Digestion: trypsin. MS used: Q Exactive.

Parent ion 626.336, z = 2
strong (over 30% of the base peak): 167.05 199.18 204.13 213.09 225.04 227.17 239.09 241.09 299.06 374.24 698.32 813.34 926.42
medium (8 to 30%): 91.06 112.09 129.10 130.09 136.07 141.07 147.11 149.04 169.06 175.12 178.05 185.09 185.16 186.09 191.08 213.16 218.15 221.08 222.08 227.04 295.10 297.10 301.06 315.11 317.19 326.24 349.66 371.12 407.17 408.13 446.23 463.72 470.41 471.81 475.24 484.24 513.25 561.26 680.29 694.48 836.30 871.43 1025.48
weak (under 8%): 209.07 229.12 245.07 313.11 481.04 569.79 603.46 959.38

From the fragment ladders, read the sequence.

The neutral mass is 1250.657 Da for the 2+ precursor at m/z 626.336.

y series (read from the C-terminus; start 19.018, water plus a proton):
y1 175.12: +156.10 = R
y3 317.19: +142.07 = possibly A + A
y4 446.23: +129.04 = E
y5 561.26: +115.03 = D
y6 698.32: +137.06 = H
y7 813.34: +115.02 = D
y8 926.42: +113.08 = L/I
y9 1025.48: +99.06 = V
Delta (MH+ - last y): 226.18 = possibly L/I + L/I

The b-ion series, read from the N-terminus, with a start of 1.007 (one proton):
b2 227.17: +226.16 = possibly L/I + L/I
b3 326.24: +99.07 = V

So far the sequence reads [226.16 Da]VLDHDE[142.07 Da]R, with masses in place of the unread parts. Any L could be I.

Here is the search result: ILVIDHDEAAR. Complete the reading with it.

IL accounts for the 226.16 gap (calc. 226.168).
AA accounts for the 142.07 gap (calc. 142.074).
Calculated mass 1250.662 Da; observed 1250.657 Da.

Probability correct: 0.99
Explained peaks: [(227.17, "b2"), (199.18, "a2"), (813.34, "y7"), (698.32, "y6"), (926.42, "y8"), (175.12, "y1"), (1025.48, "y9"), (349.66, "y6(2+)"), (446.23, "y4"), (407.17, "y7(2+)"), (513.25, "y9(2+)"), (561.26, "y5"), (317.19, "y3"), (463.72, "y8(2+)"), (112.09, "R-17 immonium"), (326.24, "b3"), (569.79, "y10(2+)")]